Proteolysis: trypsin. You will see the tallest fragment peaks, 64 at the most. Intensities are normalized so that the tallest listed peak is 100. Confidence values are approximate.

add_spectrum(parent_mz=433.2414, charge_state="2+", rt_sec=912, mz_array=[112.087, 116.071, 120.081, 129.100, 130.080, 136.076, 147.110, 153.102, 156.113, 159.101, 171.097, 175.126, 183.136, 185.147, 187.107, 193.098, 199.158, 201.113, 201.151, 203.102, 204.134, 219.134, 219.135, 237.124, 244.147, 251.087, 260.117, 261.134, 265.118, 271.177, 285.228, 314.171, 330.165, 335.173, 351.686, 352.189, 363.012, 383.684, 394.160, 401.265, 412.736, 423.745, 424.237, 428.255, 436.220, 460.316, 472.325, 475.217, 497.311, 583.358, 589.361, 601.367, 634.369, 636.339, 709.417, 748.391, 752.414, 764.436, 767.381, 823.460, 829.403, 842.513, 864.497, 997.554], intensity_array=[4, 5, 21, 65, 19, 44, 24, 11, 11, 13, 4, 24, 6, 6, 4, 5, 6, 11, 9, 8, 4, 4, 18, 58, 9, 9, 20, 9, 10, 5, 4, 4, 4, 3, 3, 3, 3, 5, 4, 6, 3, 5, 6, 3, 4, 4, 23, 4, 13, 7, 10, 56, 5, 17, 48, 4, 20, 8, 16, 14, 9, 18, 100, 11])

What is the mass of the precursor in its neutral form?
Using (m/z − 1.00728) × 2, the mass is 864.468 Da.

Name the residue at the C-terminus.
R (arginine).

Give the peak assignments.
112.09 is immonium R-NH3 | 136.08 is immonium Y | 237.12 is a2 | 265.12 is b2 | 271.18 is y2-NH3 | 314.17 is int. EAI | 394.16 is b3 | 424.24 is p-H2O 2+ | 472.33 is y4 | 583.36 is y5-H2O | 601.37 is y5 | 764.44 is y6

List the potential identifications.
TYEAIIR
Est. probability: 85%

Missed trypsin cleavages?
There are none.

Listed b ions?
b2 and b3.

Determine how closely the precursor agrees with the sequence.
The calculated value is m/z 433.2425, and the resulting error is -2.6 ppm.

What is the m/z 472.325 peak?
mz=472.325; ion=y4; description=the last 4 residues (AIIR), charge 1+